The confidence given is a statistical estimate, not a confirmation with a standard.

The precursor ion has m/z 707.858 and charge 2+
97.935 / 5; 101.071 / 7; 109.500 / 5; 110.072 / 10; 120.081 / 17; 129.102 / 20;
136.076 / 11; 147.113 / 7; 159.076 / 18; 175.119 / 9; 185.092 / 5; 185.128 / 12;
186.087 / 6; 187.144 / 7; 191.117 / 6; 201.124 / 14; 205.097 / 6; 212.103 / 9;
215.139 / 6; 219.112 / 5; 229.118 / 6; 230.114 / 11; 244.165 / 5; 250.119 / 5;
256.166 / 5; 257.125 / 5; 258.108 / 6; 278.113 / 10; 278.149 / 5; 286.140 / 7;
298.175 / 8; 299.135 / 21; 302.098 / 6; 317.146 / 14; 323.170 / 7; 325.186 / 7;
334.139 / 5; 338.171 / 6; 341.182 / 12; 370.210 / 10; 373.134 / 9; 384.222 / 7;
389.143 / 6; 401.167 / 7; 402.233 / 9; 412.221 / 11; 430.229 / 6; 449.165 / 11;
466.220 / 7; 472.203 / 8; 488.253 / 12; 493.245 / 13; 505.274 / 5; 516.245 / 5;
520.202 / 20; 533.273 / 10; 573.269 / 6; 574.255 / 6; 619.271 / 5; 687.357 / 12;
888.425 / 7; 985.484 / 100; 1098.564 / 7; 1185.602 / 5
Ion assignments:
| m/z | ion |
|---|---|
| 175.119 | y(1) |
| 687.357 | y(5) |
| 888.425 | y(7) |
| 985.484 | y(8) |
| 493.245 | y(8)²⁺ |
| 1098.564 | y(9) |
| 1185.602 | y(10) |
| 159.076 | b(2) |
| 230.114 | b(3) |
| 317.146 | b(4) |
| 430.229 | b(5) |
| 212.103 | b(3)-H2O |
| 299.135 | b(4)-H2O |
| 412.221 | b(5)-H2O |
| 402.233 | a(5) |
| 298.175 | internal SLP |
| 101.071 | Imm-Q |
Peptide candidates: {"TGASLPSNPTWQR": 0.99}
Modified residues: none
Explained intensity: 42%
Bond coverage: 7 of 12
Source protein: Uncharacterized protein (NEMVEDRAFT_v1g198667, A7RL30)
Position in protein: 1660-1672
Precursor neutral mass: 1413.701 Da
Stretches of unproven order: T1-G2, S7-N8, P9-Q12

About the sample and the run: The sample is from Nematostella vectensis. Digest: trypsin. Instrument: Q Exactive, HCD.